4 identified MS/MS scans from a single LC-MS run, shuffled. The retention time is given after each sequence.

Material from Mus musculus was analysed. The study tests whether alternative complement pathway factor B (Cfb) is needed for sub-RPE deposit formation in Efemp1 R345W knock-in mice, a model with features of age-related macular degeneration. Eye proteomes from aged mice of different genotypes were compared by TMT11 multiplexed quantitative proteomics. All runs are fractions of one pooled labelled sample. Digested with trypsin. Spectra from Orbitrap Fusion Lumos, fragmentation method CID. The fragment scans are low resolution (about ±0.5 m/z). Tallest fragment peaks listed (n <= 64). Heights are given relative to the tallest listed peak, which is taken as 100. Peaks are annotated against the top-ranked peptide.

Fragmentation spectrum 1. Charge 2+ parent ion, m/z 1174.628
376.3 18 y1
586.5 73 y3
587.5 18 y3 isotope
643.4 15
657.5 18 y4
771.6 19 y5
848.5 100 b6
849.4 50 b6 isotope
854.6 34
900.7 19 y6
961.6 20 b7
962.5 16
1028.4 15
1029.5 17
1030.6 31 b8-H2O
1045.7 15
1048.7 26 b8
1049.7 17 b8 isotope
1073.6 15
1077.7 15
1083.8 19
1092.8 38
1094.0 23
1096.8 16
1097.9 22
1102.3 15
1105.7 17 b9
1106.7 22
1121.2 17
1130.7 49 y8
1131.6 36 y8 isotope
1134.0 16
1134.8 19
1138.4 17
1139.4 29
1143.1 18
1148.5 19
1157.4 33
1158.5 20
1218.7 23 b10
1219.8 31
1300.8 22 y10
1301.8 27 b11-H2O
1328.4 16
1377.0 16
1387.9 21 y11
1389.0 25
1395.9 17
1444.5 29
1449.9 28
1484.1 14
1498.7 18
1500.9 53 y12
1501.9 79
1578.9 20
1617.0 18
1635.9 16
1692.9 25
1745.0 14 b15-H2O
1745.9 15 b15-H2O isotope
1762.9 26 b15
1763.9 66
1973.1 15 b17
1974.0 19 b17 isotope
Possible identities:
#1 [TMT6plex]-FNNGADLSGITEENAPLK[TMT6plex] (confidence 99%)
Eluted at 161.3 min

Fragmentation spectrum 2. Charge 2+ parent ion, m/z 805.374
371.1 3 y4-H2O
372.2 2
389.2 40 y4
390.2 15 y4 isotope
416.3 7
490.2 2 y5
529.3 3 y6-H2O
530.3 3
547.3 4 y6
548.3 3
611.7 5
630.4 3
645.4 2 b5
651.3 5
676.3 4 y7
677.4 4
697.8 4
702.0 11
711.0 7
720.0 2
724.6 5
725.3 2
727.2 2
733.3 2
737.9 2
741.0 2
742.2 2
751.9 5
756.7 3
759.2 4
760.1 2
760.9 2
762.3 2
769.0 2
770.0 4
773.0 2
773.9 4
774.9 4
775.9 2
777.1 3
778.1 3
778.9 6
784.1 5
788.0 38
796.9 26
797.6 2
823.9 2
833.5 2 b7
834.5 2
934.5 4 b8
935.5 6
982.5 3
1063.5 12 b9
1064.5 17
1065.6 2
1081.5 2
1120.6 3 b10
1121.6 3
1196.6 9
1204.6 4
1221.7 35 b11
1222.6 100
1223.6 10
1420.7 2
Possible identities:
#1 [TMT6plex]-AASADSTTEGTPTDG (confidence 99%)
Eluted at 26.3 min

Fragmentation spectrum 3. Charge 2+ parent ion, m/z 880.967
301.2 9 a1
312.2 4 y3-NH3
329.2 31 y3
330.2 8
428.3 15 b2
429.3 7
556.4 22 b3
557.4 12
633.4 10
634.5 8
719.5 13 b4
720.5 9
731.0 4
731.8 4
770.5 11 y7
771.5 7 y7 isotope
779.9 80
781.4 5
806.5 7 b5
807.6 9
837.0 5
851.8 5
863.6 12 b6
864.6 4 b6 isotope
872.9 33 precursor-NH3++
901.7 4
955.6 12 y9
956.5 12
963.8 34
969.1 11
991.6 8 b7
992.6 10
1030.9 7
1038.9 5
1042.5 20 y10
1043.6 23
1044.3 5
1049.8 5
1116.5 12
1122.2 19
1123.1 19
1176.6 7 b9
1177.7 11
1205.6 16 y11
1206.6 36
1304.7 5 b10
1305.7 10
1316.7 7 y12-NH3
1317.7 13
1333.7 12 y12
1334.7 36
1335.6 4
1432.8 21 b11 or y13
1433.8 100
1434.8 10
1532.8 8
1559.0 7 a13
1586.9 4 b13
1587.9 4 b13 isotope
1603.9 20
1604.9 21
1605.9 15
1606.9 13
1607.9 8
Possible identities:
#1 [TMT6plex]-VVQYSGQGQQQPGR (confidence 99%)
Eluted at 41.6 min

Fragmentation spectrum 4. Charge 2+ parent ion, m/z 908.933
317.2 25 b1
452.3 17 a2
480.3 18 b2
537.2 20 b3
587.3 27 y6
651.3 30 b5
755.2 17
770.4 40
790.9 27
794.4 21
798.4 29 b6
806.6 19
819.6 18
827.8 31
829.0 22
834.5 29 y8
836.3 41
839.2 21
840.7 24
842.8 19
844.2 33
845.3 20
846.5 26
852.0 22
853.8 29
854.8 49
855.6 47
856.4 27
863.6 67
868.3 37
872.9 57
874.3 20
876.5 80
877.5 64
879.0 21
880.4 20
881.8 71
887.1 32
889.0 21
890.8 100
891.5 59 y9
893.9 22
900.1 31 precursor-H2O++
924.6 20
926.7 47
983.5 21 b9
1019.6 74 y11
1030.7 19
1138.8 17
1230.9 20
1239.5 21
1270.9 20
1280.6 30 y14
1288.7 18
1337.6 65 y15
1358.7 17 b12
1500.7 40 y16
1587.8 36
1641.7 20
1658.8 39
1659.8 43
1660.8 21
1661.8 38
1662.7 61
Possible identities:
#1 [TMT6plex]-SYGGGFGAGSC[Carbamidomethyl]QLGGGR (confidence 99%)
Eluted at 86.9 min